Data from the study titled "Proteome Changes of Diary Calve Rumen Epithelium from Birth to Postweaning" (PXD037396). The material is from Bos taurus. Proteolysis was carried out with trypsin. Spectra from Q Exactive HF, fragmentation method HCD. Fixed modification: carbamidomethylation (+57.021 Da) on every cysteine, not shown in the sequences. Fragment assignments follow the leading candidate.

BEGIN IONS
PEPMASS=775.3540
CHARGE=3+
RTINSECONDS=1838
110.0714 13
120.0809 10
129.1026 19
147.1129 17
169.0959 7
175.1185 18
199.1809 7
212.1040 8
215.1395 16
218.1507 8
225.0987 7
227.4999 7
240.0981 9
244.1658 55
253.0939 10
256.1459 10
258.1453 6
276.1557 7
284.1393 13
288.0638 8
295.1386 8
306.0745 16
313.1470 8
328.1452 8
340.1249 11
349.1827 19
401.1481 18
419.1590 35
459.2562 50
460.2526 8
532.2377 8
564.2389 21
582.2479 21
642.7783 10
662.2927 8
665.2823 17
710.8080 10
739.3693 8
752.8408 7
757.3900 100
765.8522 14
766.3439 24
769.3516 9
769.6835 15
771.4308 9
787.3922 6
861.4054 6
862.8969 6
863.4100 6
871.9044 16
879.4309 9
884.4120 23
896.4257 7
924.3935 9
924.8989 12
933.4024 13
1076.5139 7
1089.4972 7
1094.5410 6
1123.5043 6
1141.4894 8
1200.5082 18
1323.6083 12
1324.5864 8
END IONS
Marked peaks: 147.1129: y(1) +K; 218.1507: y(2) +A; 459.2562: y(5) +PGS; 871.9044: y(16)(2+); 582.2479: b(5); 766.3439: b(7) +PS; 879.4309: b(8) +L; 933.4024: b(16)(2+); 1089.4972: b(20)(2+); 129.1026: y(1)-H2O; 862.8969: y(16)-H2O(2+); 863.4100: y(16)-NH3(2+); 564.2389: b(5)-H2O; 861.4054: b(8)-H2O; 924.3935: b(16)-H2O(2+); 924.8989: b(16)-NH3(2+); 215.1395: a(2); 769.3516: prec-H2O(3+); 769.6835: prec-NH3(3+); 340.1249: internal SHD; 110.0714: immonium H
Candidate peptides:
1. EISHDPSLKPWTASYDPGSAK plus a calcium ion in place of two protons (+37.947 Da), site not determined - 40%
Neutral mass: 2323.040 Da